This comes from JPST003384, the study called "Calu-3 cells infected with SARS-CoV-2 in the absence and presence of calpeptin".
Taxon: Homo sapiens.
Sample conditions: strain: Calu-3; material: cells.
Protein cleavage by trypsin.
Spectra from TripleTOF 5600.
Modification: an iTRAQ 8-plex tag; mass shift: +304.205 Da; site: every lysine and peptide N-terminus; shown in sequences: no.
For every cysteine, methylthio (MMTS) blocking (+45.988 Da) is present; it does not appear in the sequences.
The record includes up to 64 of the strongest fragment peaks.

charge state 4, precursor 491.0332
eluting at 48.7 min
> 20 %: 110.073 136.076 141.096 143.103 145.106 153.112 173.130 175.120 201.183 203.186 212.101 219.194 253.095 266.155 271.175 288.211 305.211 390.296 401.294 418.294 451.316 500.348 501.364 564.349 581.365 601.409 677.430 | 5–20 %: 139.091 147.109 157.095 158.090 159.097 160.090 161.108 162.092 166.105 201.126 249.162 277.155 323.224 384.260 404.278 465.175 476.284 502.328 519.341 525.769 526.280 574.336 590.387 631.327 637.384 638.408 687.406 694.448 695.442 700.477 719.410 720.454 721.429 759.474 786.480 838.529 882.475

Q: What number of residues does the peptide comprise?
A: The peptide is 15 residues long.

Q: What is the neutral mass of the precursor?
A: Evaluating 4 × (m/z − 1.00728) gives 1960.104 Da.

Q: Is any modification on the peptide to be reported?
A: No reportable modification.

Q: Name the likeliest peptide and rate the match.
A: {"IPDHDPAPNVTVLLR": "firm"}

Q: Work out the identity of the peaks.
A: 110.073: imm(H), 158.090: y(1)-17, 175.120: y(1), 271.175: y(2)-17, 288.211: y(2), 384.260: y(3)-17, 390.296: a(1), 401.294: y(3), 418.294: b(1), 465.175: internal PDHD, 500.348: y(4), 601.409: y(5), 631.327: b(9)^2+, 700.477: y(6), 882.475: b(5)